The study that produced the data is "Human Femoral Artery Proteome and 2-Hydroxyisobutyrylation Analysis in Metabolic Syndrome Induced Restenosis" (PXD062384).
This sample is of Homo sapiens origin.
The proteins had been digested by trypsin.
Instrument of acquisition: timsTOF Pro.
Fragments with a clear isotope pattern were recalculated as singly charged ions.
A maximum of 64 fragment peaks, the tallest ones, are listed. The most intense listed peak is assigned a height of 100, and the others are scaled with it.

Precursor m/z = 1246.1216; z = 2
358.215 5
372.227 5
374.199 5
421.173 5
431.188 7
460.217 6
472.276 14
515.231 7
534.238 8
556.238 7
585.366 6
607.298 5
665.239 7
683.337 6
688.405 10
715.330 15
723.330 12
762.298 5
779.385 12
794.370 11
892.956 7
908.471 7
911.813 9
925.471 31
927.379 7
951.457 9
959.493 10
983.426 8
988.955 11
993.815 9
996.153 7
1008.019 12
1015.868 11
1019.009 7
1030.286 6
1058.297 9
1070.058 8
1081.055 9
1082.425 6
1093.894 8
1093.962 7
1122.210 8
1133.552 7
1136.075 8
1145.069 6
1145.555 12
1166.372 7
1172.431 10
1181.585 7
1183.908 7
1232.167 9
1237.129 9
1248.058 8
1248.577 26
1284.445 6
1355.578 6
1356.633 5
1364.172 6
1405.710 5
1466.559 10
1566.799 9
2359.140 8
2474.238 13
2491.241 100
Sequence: TTGIVLDSGDGVTHNVPIYEGYAL, 60%; none of these, 40%
Ion assignments:
m/z 2491.241: precursor
m/z 925.471: y8
m/z 715.330: y6
m/z 472.276: b5
m/z 959.493: b10
m/z 1566.799: b16
m/z 1237.129: precursor-H2O++
m/z 1136.075: y22-H2O++
m/z 585.366: b6
m/z 1145.069: b22++